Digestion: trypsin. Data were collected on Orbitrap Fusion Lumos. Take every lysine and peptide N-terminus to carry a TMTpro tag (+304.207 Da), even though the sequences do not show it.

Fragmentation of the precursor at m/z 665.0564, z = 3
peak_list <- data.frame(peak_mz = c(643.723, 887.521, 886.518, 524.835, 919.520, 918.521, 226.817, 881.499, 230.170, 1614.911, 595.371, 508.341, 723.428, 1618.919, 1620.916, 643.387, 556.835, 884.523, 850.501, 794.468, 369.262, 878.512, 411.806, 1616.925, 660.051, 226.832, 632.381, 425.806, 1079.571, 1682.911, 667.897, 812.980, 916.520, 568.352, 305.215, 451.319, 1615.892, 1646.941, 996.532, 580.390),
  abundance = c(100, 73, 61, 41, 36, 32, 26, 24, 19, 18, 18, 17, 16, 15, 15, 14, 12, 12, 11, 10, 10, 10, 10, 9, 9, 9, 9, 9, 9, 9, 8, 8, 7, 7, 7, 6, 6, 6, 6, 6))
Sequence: KLM(ox)DSAGASGK
P(correct): 0.99
PTMs: oxidation on M3
Chemical formula: C67[13C]21H152N16[15N]6O26S
Calculated mass: 1992.1495 Da
Precursor error: -1.1 ppm
Share of listed intensity explained: 33%
Neutral mass: 1992.147 Da
Stretches of unproven order: G7-A8
Ions assigned: [(643.723, "p-CH4SO+++"), (881.499, "y7"), (595.371, "y3"), (508.341, "y2"), (723.428, "y5"), (556.835, "b4++"), (794.468, "y6"), (369.262, "b1++"), (425.806, "b2++"), (1079.571, "y9-CH4SO"), (305.215, "intact tag"), (451.319, "y1"), (996.532, "y8")]